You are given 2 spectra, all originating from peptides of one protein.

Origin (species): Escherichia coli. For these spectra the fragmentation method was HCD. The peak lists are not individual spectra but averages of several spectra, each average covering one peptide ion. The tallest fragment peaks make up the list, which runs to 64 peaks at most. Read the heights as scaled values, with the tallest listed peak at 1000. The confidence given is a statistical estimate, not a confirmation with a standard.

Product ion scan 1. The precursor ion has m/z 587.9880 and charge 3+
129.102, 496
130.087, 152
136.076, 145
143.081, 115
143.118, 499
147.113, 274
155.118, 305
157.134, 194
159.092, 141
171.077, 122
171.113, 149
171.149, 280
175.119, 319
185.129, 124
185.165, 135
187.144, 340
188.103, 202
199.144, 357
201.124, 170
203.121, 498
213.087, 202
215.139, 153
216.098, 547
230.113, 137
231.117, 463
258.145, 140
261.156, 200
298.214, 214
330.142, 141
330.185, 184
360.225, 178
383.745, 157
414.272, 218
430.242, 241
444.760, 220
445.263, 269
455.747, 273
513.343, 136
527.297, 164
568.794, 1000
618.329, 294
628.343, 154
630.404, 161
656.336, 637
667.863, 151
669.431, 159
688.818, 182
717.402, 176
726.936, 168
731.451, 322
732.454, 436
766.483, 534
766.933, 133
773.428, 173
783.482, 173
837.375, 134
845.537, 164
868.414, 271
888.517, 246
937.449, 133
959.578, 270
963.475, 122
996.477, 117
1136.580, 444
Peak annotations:
mz,ion
147.113,y1 +K
414.272,y4 +GPI
513.343,y5 +V
669.431,y7 +GV
766.483,y8 +P
383.745,y8++
618.329,y12++
527.297,b5
656.336,b6 +E
868.414,b8 +PD
996.477,b9 +Q
129.102,y1-H2O
130.087,y1-NH3
628.343,a6
Candidates:
- AREGIEPDQPGVVGPIK - 99%

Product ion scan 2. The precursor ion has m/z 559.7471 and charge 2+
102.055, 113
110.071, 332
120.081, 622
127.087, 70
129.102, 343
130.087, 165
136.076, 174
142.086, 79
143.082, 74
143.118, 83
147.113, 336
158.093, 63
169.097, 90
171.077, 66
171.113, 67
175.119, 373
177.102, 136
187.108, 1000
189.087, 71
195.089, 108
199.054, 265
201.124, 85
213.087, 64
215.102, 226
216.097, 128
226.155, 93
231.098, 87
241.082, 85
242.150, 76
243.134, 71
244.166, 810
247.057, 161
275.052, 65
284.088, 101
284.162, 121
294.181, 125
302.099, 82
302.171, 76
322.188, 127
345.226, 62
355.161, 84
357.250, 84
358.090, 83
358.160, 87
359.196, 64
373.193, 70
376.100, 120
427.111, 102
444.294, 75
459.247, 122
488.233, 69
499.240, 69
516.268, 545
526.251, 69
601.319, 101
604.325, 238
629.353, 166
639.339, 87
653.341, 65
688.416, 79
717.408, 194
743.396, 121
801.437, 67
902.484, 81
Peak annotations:
mz,ion
175.119,y1 +R
322.188,y2 +F
459.247,y3 +H
516.268,y4 +G
629.353,y5 +I
743.396,y6 +N
275.052,b2 +C(+39.99)M
376.100,b3 +T
158.093,y1-NH3
499.240,y4-NH3
358.090,b3-H2O
247.057,a2
110.071,Imm-H
120.081,Imm-F
Candidates:
- C(+39.99)MTNIGHFR - 99%

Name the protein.
Aconitate hydratase B (acnB, P36683).

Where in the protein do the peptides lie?
AREGIEPDQPGVVGPIK (205-221), CMTNIGHFR (710-718).

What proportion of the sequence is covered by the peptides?
The sequence coverage is 26 of 865 residues, equal to 3%.